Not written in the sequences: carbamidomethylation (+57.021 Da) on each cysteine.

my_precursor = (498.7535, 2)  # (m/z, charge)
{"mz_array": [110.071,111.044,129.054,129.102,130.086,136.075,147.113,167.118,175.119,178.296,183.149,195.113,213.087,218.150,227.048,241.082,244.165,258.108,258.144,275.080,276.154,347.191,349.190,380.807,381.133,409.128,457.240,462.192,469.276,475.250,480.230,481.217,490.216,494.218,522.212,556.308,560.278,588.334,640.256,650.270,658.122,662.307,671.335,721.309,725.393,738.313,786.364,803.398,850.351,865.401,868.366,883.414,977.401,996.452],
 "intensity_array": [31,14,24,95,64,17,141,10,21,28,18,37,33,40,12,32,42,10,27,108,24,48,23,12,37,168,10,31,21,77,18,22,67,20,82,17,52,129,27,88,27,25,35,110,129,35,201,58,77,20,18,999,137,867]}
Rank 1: IPDDSPQPK
Confidence: very high
Alternatives: nothing close
Modified residues: none | Elemental formula: C43H69N11O16 | Calculated monoisotopic mass: 995.4924 Da | Bonds covered: 7 of 8 | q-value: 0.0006 | Residues the ladder does not order: P6-Q7
Fragment assignments: 129.102 [y1-H2O], 130.086 [y1-NH3], 147.113 [y1], 183.149 [a2], 244.165 [y2], 469.276 [y4], 556.308 [y5], 640.256 [internal PDDSPQ], 671.335 [y6], 786.364 [y7], 865.401 [y8-H2O], 883.414 [y8]

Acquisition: The peptides result from digestion with trypsin. Recorded on Orbitrap Fusion Lumos. Fragment m/z values are singly charged equivalents where a charge could be assigned, and as recorded otherwise.